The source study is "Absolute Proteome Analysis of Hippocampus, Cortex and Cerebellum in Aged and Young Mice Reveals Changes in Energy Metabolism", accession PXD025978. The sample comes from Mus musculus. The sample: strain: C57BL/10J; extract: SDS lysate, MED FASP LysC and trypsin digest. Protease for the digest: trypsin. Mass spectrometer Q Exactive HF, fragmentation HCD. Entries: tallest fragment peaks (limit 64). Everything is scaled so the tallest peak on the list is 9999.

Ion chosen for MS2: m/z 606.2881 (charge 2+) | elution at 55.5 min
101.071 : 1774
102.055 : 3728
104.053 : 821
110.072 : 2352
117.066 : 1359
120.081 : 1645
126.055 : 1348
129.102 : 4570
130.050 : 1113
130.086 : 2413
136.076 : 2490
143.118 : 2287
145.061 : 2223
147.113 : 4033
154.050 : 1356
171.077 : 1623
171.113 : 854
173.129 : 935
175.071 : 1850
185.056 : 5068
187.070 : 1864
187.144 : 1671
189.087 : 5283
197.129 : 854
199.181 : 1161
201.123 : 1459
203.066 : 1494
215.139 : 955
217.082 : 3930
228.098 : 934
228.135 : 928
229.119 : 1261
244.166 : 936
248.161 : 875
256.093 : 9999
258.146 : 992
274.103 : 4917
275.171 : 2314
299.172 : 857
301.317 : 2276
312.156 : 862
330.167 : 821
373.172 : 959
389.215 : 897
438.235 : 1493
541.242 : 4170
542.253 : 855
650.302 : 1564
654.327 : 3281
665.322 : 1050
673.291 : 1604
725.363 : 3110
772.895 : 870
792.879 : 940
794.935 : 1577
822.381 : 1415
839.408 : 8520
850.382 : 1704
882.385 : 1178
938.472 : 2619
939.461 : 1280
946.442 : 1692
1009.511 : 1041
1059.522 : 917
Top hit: DSAVNAICYGAK (99%)
Chemical formula: C51H82N14O18S
Mass error: -2.9 ppm
Matched intensity: 54%
Cleavages seen: 9 of 11
From protein: H/ACA ribonucleoprotein complex subunit DKC1 (Dkc1, Q9ESX5)
Protein's organism: Mus musculus
Observed mass: 1210.562 Da
Ion assignments: 147.113 y1, 275.171 y3, 438.235 y4, 541.242 y5, 654.327 y6, 725.363 y7, 839.408 y8, 938.472 y9, 1009.511 y10, 203.066 b2, 274.103 b3, 373.172 b4, 129.102 y1-H2O, 130.086 y1-NH3, 201.123 y2-NH3, 258.146 y3-NH3, 822.381 y8-NH3, 185.056 b2-H2O, 256.093 b3-H2O, 175.071 a2, 143.118 int. AV-CO, 171.113 int. AV, 299.172 int. NAI, 136.076 Imm-Y